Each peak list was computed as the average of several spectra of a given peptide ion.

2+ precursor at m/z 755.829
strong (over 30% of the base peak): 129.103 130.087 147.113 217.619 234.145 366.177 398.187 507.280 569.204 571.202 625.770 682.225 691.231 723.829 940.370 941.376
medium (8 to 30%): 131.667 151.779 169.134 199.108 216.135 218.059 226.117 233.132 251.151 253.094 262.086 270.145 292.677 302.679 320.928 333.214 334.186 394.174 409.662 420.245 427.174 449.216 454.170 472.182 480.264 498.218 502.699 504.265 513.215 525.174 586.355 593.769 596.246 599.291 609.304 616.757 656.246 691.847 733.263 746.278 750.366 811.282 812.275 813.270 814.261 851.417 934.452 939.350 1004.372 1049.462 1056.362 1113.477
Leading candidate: M[Oxidation]LHDM[Oxidation]TGADSSVSK, 99%
Modifications: oxidation on M1 and oxidation on M5
Formula: C59H99N17O25S2
Matched intensity: 43%
Source protein: Uncharacterized protein YheO (yheO, P64624)
Residues whose order the peaks leave open: M1-L2, A8-D9
Fragment assignments: 129.103 -> y1-H2O; 130.087 -> y1-NH3; 147.113 -> y1; 216.135 -> y2-H2O; 233.132 -> a2; 234.145 -> y2; 333.214 -> y3; 334.186 -> b3-CH4SO; 366.177 -> internal LHD; 398.187 -> b3; 409.662 -> b7++; 420.245 -> y4; 449.216 -> b4-CH4SO; 502.699 -> b9++; 507.280 -> y5; 513.215 -> b4; 593.769 -> y12-CH4SO++; 596.246 -> b5-CH4SO; 616.757 -> y12-H2O++; 625.770 -> y12++; 723.829 -> precursor-CH4SO++; 750.366 -> y8; 851.417 -> y9; 934.452 -> y10-CH4SO; 1004.372 -> b9; 1113.477 -> y11

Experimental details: The biological source of the sample is Escherichia coli. Fragmentation was carried out by HCD.